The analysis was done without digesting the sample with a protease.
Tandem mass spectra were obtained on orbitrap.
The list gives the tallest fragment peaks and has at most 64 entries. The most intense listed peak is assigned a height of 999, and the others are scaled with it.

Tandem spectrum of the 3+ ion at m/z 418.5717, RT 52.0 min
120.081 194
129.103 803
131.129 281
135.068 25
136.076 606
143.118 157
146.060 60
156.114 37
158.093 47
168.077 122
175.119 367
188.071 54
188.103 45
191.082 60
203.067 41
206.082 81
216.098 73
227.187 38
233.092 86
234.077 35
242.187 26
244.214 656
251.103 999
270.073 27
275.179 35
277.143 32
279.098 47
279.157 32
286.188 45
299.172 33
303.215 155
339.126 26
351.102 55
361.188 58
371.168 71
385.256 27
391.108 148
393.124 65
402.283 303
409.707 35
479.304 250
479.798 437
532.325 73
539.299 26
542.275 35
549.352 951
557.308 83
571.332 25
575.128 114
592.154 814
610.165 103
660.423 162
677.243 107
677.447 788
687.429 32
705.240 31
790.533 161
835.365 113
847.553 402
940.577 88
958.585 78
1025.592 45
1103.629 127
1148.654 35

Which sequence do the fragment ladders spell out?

Neutral precursor mass: 1252.693 Da, from m/z 418.5717 at charge 3+.

y ions read from the C-terminal end; the starting point is water plus a proton (19.018):
y1 175.119: +156.101 = R
y2 303.215: +128.096 = K
y3 402.283: +99.068 = V
y4 549.352: +147.069 = F
y5 677.447: +128.095 = K
y6 790.533: +113.086 = L/I
y7 847.553: +57.020 = G
Gap from the last y ion to MH+: 406.15 = residues left unassigned

Together the steps give <406.15>GLKFVKR, with each open stretch written as its mass. Mass does not tell L from I, so L stands for either.

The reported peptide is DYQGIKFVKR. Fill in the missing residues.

406.15 Da is DYQ, whose residues add up to 406.149.
Whole peptide: calculated 1252.693 Da, measured 1252.693.

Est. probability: 0.99
Interpreted peaks:
y1+ 175.119
y2+ 303.215
y3+ 402.283
y4+ 549.352
y4++ 275.179
y5+ 677.447
y6+ 790.533
y7+ 847.553
b2+ 279.098
y1-NH3+ 158.093
y2-NH3+ 286.188
y3-NH3+ 385.256
y4-NH3+ 532.325
y5-NH3+ 660.423
y8-NH3+ 958.585
y8-NH3++ 479.798
a2+ 251.103
internal IK 242.187
internal QGI 299.172
imm. F 120.081
imm. Y 136.076